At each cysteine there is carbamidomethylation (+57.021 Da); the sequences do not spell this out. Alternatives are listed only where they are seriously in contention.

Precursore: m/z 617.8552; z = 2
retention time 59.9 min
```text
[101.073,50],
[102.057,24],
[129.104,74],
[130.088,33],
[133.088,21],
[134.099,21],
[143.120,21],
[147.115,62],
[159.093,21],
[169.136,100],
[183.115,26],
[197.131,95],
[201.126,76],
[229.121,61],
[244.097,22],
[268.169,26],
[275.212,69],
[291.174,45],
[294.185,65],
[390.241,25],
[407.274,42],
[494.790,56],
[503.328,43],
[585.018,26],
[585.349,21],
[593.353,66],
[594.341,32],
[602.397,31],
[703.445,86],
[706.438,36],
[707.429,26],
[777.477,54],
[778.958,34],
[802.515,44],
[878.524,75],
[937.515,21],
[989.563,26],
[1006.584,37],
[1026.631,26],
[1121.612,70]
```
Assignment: IDQTALWLFK - low, 50% / IDQTAIWLFK - low, 50%
These differ only by I and L, which have the same mass.
Annotated peaks, assuming the first: imm(Q) (101.073) | y1-H2O (129.104) | y1-NH3 (130.088) | y1 (147.115) | imm(W) (159.093) | a2 (201.126) | b2 (229.121) | internal DQ (244.097) | y2 (294.185) | y3-NH3 (390.241) | y3 (407.274) | y8-H2O++ (494.790) | y4 (593.353) | y5 (706.438) | y6 (777.477) | y7 (878.524) | y8-NH3 (989.563) | y8 (1006.584) | y9 (1121.612)

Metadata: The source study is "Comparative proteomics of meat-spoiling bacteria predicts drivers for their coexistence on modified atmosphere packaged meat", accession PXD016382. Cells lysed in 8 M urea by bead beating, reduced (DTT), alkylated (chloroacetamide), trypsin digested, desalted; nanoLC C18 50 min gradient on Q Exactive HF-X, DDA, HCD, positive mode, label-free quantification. Recorded for this sample: material: bacterial cells; medium: meat simulation medium; time: exponential growth phase. Digestion of the proteins employed trypsin. The peptide ions were fragmented by HCD; the mass spectrometer was Q Exactive HF-X.